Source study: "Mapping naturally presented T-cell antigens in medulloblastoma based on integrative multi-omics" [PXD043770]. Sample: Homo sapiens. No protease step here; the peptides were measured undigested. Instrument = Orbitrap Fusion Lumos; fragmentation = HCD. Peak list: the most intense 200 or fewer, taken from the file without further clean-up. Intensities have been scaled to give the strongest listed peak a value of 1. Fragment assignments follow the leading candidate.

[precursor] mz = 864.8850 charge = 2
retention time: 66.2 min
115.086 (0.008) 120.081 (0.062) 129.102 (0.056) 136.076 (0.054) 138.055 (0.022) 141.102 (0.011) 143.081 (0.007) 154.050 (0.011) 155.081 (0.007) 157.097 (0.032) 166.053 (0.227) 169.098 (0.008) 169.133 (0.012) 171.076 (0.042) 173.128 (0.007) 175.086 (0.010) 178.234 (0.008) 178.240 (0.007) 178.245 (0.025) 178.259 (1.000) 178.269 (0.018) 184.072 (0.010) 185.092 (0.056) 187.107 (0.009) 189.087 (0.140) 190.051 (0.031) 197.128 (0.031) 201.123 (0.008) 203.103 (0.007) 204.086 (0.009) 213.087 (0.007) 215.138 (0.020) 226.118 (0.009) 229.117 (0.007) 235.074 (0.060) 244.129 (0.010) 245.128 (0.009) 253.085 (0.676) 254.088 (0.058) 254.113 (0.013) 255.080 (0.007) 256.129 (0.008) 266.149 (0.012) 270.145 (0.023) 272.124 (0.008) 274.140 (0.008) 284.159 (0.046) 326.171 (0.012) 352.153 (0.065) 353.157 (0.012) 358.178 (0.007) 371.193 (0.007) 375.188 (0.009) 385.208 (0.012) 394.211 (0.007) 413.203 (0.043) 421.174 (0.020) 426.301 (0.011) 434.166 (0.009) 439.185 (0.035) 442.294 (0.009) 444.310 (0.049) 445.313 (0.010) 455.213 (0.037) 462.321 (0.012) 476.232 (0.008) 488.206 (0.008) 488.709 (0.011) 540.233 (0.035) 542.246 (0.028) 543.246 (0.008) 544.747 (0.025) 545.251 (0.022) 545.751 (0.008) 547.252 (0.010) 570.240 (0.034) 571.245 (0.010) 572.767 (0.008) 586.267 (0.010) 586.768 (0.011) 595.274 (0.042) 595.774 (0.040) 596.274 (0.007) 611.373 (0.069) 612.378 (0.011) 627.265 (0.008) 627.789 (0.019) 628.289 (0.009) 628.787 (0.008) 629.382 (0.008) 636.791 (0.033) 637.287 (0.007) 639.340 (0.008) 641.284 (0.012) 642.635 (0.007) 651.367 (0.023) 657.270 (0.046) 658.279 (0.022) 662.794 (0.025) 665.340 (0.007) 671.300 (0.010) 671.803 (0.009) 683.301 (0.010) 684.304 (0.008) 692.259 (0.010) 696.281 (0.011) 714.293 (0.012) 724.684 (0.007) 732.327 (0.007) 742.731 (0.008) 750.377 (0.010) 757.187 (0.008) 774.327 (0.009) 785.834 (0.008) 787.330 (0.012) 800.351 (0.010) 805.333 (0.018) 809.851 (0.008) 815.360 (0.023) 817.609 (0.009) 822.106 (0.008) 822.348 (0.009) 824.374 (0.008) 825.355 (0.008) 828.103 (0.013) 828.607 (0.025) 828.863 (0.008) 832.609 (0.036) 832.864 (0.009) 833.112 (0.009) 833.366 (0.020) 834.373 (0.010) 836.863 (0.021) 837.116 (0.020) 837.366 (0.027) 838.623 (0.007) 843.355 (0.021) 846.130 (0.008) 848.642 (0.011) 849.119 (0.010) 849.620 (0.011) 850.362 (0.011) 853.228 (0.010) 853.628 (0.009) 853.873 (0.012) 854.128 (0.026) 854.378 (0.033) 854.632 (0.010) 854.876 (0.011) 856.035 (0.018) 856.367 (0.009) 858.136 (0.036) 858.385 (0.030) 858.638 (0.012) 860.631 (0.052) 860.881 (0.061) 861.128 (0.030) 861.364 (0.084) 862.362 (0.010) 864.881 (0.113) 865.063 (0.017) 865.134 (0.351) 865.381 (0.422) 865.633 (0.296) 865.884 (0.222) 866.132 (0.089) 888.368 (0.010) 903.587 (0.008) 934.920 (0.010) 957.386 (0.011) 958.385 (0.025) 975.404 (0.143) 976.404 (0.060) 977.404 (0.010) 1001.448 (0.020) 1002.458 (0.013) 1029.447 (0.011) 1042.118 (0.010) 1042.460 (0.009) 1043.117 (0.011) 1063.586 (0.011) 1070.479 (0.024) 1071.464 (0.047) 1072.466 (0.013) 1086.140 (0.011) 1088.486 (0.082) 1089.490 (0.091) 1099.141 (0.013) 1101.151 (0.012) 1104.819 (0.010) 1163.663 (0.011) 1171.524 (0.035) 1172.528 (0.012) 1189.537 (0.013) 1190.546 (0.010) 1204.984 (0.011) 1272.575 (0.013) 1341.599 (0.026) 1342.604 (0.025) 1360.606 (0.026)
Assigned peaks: imm(F) at 120.081 | a_2 at 157.097 | y_1 at 166.053 | internal SV-H2O at 169.098 | internal PV-CO at 169.133 | b_2 at 185.092 | internal SV at 187.107 | y_2-CH4SO at 189.087 | internal PV at 197.128 | internal VE-CO at 201.123 | internal TT at 203.103 | internal LT at 215.138 | internal VE at 229.117 | y_2-H2O at 235.074 | y_2 at 253.085 | y_2 isotope at 254.088 | internal SVS-H2O at 256.129 | b_3-H2O at 266.149 | internal SVS at 274.140 | b_3 at 284.159 | internal PVE at 326.171 | y_3 at 352.153 | y_3 isotope at 353.157 | y_4-CH4SO at 375.188 | a_4 at 385.208 | b_4 at 413.203 | y_4-H2O at 421.174 | internal DGFN at 434.166 | y_4 at 439.185 | internal PVEE at 455.213 | y_5-CH4SO at 476.232 | y_5 at 540.233 | b_5 at 542.246 | b_5 isotope at 543.246 | internal PVEED at 570.240 | internal PVEED isotope at 571.245 | internal PVEEDG at 627.265 | y_6 at 641.284 | b_6 at 657.270 | b_6 isotope at 658.279 | b_7-H2O at 696.281 | b_7 at 714.293 | a_8 at 833.366 | a_8 isotope at 834.373 | b_8-H2O at 843.355 | precursor-NH3 2+ at 856.367 | b_8 at 861.364 | b_8 isotope at 862.362 | precursor 2+ at 864.881 | b_9-H2O at 957.386 | b_9-NH3 at 958.385 | b_9 at 975.404 | b_9 isotope at 976.404 | b_9 2nd isotope at 977.404 | b_10-H2O at 1070.479 | b_10-NH3 at 1071.464 | b_10-NH3 isotope at 1072.466 | b_10 at 1088.486 | b_10 isotope at 1089.490 | b_11-H2O at 1171.524 | b_11-H2O isotope at 1172.528 | b_11 at 1189.537 | b_11 isotope at 1190.546 | b_12-H2O at 1272.575
Possible peptides:
1. SPVEEDGFNLTTSVSM[Oxidation] (0.99)
Modifications: oxidation on M16 | Chemical formula: C72H113N17O30S | Theoretical neutral mass: 1727.7560 Da | Precursor mass error: -0.3 ppm | From protein: Phospholipid-transporting ATPase ABCA1 (ABCA1, O95477) | Protein positions: 812-827 | Protein's organism: Homo sapiens | Observed mass: 1727.755 Da | Residues the ladder does not order: S1-P2